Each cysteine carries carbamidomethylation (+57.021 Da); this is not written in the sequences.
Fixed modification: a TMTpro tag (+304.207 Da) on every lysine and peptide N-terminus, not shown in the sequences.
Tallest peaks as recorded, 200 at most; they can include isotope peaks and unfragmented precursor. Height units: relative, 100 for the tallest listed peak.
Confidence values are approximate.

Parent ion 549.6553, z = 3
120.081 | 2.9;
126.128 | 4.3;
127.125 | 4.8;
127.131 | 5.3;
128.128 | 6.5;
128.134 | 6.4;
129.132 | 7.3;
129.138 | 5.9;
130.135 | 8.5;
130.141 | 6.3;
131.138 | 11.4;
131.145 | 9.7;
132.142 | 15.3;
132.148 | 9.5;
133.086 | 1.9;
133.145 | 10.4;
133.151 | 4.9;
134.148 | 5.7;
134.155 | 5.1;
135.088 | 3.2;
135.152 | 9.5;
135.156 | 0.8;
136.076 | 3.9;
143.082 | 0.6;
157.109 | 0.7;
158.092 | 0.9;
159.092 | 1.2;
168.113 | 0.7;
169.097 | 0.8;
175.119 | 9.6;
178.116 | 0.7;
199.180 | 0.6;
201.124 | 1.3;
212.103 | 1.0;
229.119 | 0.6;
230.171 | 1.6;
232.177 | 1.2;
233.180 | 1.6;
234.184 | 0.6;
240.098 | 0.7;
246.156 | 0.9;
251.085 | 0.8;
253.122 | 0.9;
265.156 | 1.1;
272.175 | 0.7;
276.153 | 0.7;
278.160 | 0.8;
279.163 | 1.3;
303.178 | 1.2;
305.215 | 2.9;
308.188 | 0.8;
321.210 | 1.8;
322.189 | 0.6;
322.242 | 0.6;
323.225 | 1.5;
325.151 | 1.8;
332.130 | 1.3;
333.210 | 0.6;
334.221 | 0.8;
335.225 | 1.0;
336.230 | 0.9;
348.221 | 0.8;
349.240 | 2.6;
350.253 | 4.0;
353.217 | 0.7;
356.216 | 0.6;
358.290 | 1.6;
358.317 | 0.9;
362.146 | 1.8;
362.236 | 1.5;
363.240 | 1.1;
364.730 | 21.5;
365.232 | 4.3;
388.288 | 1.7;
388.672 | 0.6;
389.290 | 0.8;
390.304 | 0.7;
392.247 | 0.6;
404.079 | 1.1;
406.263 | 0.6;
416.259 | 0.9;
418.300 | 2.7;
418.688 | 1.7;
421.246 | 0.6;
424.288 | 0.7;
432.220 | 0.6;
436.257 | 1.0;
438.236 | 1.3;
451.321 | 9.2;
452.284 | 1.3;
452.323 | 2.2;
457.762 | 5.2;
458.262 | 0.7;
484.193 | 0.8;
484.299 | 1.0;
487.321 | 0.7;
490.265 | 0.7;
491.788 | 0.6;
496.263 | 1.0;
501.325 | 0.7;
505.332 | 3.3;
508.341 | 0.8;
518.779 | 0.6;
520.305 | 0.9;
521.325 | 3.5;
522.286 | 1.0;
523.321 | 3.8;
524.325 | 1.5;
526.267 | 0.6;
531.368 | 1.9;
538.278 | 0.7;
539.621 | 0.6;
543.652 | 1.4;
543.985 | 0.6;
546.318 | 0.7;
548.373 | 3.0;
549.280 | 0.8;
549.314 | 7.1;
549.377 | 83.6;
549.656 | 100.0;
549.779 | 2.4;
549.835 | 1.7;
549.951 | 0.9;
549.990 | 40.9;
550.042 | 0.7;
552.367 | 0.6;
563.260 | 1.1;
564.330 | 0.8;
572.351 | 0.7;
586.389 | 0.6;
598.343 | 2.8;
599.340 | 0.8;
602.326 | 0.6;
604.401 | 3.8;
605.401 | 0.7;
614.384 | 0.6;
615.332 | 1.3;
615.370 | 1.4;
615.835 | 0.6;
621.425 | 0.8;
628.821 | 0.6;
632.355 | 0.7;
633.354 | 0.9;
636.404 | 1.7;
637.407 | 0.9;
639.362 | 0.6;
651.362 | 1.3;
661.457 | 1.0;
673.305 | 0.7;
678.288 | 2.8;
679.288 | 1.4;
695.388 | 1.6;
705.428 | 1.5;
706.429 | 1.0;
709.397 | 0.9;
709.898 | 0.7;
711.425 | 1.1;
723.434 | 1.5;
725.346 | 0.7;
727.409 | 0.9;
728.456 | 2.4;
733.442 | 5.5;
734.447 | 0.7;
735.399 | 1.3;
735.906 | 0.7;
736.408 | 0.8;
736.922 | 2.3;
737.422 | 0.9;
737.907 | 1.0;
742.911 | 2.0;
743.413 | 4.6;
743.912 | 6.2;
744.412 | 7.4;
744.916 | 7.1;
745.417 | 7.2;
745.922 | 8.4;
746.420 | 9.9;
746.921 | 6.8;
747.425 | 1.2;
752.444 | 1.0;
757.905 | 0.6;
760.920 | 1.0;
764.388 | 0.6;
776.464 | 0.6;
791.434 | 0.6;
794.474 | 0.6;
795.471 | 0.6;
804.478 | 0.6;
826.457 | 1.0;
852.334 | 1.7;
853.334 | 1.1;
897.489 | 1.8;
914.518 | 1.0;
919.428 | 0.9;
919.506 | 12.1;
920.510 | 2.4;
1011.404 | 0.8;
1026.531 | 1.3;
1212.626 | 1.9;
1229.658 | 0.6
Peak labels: 126.13 = reporter ion, 127.13 = reporter ion, 127.13 = reporter ion, 128.13 = reporter ion, 128.13 = reporter ion, 129.13 = reporter ion, 129.14 = reporter ion, 130.14 = reporter ion, 130.14 = reporter ion, 131.14 = reporter ion, 131.15 = reporter ion, 132.14 = reporter ion, 132.15 = reporter ion, 133.15 = reporter ion, 133.15 = reporter ion, 134.15 = reporter ion, 134.16 = reporter ion, 135.15 = reporter ion, 135.16 = reporter ion, 157.11 = y1-H2O, 158.09 = y1-NH3, 175.12 = y1, 305.22 = intact tag, 308.19 = y5++, 356.22 = y6-NH3++, 364.73 = y6++, 365.23 = y6++ M+1, 390.30 = a1, 418.30 = b1, 457.76 = y8++, 458.26 = y8++ M+1, 484.30 = y4-NH3, 487.32 = b2-H2O, 501.33 = y4, 505.33 = b2, 522.29 = y9++, 543.65 = p-H2O+++, 543.99 = p-H2O+++ M+1, 549.66 = p+++, 586.39 = b3-H2O, 598.34 = y5-NH3, 604.40 = b3, 605.40 = b3 M+1, 615.33 = y11++, 615.37 = y5, 615.84 = y11++ M+1, 711.43 = y6-NH3, 728.46 = y6, 733.44 = b4, 734.45 = b4 M+1, 736.92 = b11++, 737.42 = b11++ M+1, 804.48 = b5, 826.46 = y7-NH3, 897.49 = y8-NH3, 914.52 = y8, 919.51 = b6, 920.51 = b6 M+1, 1026.53 = y9-NH3, 1212.63 = y11-NH3, 1229.66 = y11
Match: LSVEADINGLRR (99%)
Formula: C64[13C]7H124N20[15N]2O22
Monoisotopic mass: 1645.9436 Da
Share of listed intensity explained: 50%
Backbone bonds with an ion: 9 of 11
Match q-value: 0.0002
Stretches of unproven order: G9-R11

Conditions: Biological source: Mus musculus. Protein cleavage by trypsin. Fragmented using HCD.